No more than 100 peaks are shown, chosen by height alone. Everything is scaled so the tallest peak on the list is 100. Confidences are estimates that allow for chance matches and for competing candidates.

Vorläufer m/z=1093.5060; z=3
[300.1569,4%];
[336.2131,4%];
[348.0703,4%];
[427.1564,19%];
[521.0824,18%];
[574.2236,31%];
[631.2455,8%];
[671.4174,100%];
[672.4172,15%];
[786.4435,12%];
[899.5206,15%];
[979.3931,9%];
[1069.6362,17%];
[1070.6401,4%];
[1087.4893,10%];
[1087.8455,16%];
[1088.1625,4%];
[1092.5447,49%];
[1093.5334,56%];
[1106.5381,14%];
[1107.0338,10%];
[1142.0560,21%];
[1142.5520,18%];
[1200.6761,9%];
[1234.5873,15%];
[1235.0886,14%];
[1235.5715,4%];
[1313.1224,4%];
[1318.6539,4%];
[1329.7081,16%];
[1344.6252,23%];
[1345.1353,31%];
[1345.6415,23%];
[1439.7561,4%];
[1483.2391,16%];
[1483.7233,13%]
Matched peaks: 671.4174 -> y6; 336.2131 -> y6²⁺; 786.4435 -> y7 +D; 899.5206 -> y8 +L; 1069.6362 -> y10 +GI; 1200.6761 -> y11 +M; 1329.7081 -> y12 +E; 1106.5381 -> y20²⁺; 1142.0560 -> y21²⁺ +A; 1234.5873 -> y23²⁺ +NA; 1344.6252 -> y25²⁺ +GY; 427.1564 -> b5-NH3; 574.2236 -> b6-NH3; 631.2455 -> b7-NH3; 979.3931 -> b10-NH3; 1087.4893 -> parent-H2O³⁺; 1087.8455 -> parent-NH3³⁺; 672.4172 -> y6 isotope; 1070.6401 -> y10 isotope; 1107.0338 -> y20²⁺ isotope; 1142.5520 -> y21²⁺ isotope; 1235.0886 -> y23²⁺ isotope; 1345.1353 -> y25²⁺ isotope; 1345.6415 -> y25²⁺ 2nd isotope
Shortlist:
  QGSGNFGYNAATGEYGDM[Oxidation]IEMGILDPAKVTR (strong)
Modified residues: oxidation on M18
Precursor mass error: -1.8 ppm
Matched intensity: 72%
Source protein: Chaperonin GroEL (groEL, Q88N55)
Position in protein: 471-501
Organism: Pseudomonas putida
Observed mass: 3277.496 Da

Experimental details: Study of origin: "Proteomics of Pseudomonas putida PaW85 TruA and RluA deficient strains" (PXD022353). The origin of the sample is Pseudomonas putida KT2440. Conditions of this sample: strain: PaW85 (KT2440 isogenic); material: whole cells; genotype: wild type; medium: M9 glucose + casamino acids; time: mid-log phase. The digest was prepared with trypsin. Spectra were acquired on LTQ Orbitrap XL.